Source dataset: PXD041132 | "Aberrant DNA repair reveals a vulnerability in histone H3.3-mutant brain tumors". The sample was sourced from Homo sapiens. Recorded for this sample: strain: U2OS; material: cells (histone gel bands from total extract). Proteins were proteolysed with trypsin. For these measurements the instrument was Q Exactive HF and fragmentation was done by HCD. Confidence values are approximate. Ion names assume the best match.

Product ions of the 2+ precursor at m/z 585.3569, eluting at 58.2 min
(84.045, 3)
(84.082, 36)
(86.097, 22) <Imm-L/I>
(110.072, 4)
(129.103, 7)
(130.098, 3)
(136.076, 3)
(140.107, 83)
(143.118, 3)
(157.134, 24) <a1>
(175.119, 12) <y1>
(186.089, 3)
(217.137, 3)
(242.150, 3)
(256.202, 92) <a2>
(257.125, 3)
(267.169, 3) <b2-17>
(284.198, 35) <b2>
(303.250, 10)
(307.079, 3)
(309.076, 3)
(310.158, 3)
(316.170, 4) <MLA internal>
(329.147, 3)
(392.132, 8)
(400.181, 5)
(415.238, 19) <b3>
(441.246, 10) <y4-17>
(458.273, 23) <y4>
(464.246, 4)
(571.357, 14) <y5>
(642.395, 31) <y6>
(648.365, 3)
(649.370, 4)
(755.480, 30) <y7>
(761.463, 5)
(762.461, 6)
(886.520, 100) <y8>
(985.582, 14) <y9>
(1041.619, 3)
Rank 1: K(+56.03)VMLALPSVR (confidence 0.85)
Modified residues: propionylation on K1
Calculated monoisotopic mass: 1168.7002 Da
Precursor error: -0.8 ppm
Bonds covered: 7 of 9
Protein: Protein phosphatase 1 regulatory subunit 7 (PPP1R7, Q15435)
Measured neutral mass: 1168.699 Da
Stretches of unproven order: P7-V9